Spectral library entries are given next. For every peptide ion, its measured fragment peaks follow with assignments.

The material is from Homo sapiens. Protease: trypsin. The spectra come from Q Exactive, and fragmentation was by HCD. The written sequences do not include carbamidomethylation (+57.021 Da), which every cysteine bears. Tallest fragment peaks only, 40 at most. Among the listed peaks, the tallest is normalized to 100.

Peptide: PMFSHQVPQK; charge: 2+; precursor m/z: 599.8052
129.103; 13.5 = y(1)-H2O+ / 147.113; 19.3 = y(1)+ /
153.103; 18.4 / 201.105; 38.9 = a(2)+ /
201.124; 19.2 / 226.119; 23.8 = internal PQ /
229.099; 31.2 = b(2)+ / 358.161; 9.3 = b(3)-H2O+ /
372.225; 73.8 = y(3)+ / 376.170; 9.2 = b(3)+ /
452.226; 7.8 = internal SHQV / 466.738; 15.4 /
471.296; 12.1 = y(4)+ / 485.754; 20.0 = y(8)++ /
551.280; 21.5 = y(9)++ / 566.257; 8.3 /
577.812; 18.6 / 579.976; 12.5 /
580.311; 9.0 / 581.260; 22.8 /
581.596; 22.2 / 581.931; 9.7 /
582.254; 8.8 = b(5)-H2O+ / 590.793; 12.7 = precursor-H2O++ /
591.286; 10.5 = precursor-NH3++ / 633.321; 10.2 /
728.318; 24.3 = b(6)+ / 736.411; 13.3 = y(6)+ /
770.380; 14.7 / 795.006; 9.3 /
795.334; 8.8 / 823.445; 22.3 = y(7)+ /
827.388; 51.6 = b(7)+ / 841.418; 11.4 /
871.390; 100.0 / 932.463; 11.2 /
970.505; 43.8 = y(8)+ / 1052.487; 12.6 = b(9)+ /
1053.473; 9.2 / 1101.552; 12.3 = y(9)+
Posterior probability: 0.99